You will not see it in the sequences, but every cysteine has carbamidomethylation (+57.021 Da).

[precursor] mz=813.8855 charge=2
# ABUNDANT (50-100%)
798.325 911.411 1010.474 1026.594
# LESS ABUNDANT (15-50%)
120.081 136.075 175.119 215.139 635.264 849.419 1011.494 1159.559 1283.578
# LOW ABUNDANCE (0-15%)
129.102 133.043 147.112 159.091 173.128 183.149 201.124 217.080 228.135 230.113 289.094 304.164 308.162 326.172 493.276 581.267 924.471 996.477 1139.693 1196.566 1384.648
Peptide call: ELTSWVIYSDEER (prob. 99%)
Modifications: none; Theoretical neutral mass: 1625.7573 Da; Precursor mass error: -0.5 ppm; Intensity explained: 47%; Bond coverage: 9 of 12; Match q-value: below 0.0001; From protein: CCR4-NOT transcription complex subunit 1-like (LOC101267935, A0A3Q7EKB0); Position in protein: 1724-1736; Measured neutral mass: 1625.756 Da; Order not fixed by the main ion series: E1-L2, S9-E11
Assignments:
ion	m/z
y1+	175.119
y2+	304.164
y5+	635.264
y6+	798.325
y7+	911.411
y8+	1010.474
y9+	1196.566
y10+	1283.578
y11+	1384.648
b3-H2O+	326.172
a2+	215.139
Y immonium	136.075
W immonium	159.091

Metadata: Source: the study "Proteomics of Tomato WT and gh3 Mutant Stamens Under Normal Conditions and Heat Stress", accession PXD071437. Organism of origin: Solanum lycopersicum. Recorded for this sample: strain: Micro-Tom; material: stamens from 10 mm floral buds. Enzyme used for proteolysis: trypsin. Instrument: Q Exactive.